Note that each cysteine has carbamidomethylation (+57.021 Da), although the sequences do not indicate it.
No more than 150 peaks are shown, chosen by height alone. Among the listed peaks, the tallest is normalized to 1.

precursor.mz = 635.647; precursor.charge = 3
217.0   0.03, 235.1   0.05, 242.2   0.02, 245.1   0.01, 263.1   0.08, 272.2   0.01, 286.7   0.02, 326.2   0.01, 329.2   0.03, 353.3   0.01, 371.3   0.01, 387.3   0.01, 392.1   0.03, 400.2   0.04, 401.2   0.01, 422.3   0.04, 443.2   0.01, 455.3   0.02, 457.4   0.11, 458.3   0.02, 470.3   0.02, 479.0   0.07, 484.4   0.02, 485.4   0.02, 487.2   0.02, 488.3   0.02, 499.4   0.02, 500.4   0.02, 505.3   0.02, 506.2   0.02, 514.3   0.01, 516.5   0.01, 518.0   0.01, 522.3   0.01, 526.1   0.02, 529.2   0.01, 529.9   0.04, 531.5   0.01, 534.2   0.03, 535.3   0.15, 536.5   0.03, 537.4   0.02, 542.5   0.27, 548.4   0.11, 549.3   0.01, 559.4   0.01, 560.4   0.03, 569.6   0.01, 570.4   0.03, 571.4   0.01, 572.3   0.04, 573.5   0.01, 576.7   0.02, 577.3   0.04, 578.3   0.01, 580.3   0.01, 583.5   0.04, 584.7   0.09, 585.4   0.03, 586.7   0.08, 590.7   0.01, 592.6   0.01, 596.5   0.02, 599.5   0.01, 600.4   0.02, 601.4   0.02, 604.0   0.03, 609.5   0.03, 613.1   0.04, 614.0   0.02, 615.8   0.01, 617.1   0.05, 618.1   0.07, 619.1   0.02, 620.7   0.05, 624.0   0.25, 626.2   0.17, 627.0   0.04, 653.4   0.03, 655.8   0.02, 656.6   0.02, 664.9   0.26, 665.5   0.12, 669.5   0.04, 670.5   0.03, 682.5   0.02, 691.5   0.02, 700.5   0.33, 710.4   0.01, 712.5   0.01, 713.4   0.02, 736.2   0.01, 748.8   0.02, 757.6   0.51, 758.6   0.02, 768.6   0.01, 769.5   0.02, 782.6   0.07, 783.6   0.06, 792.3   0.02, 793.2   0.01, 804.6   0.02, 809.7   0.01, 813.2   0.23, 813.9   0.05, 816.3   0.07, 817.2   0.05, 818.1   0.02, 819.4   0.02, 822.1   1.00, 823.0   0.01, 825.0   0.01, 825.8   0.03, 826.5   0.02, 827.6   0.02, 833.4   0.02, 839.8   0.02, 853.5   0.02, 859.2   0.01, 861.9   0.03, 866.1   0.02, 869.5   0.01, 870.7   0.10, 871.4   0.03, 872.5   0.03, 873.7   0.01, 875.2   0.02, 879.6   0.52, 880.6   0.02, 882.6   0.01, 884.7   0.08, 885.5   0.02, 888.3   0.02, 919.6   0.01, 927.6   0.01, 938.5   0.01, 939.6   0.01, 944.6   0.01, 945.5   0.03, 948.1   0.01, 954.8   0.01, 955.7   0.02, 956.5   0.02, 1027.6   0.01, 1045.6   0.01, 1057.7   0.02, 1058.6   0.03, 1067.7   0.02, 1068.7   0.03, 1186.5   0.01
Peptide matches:
#1 FDENACVIIRDDKGPR, very high
Modifications: only the fixed ones | Molecular formula: C80H129N25O27S | Monoisotopic mass: 1903.9210 Da | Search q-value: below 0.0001 | From protein: Large ribosomal subunit protein uL14 (rplN, A6QJ82) | Precursor neutral mass: 1903.919 Da
Annotated peaks:
- y3+, 329.2
- y4+, 457.4
- y5+, 572.3
- y9++, 535.3
- y10++, 584.7
- y11++, 664.9
- y12++, 700.5
- y13++, 757.6
- y14++, 822.1
- y14+++, 548.4
- y15++, 879.6
- b2+, 263.1
- b3+, 392.1
- b4+, 506.2
- b5+, 577.3
- y14-H2O++, 813.2
- y14-H2O+++, 542.5
- y15-H2O++, 870.7
- a2+, 235.1
- y4+ iso1, 458.3
- y5+ iso1, 573.5
- b5+ iso1, 578.3

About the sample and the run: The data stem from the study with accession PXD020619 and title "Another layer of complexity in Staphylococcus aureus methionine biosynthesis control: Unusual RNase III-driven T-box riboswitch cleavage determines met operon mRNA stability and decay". The sample derives from Staphylococcus aureus subsp. aureus str. Newman. Enzyme: trypsin. Peptide fragmentation: CID. Fragment masses are of low resolution, good to about 0.5 m/z.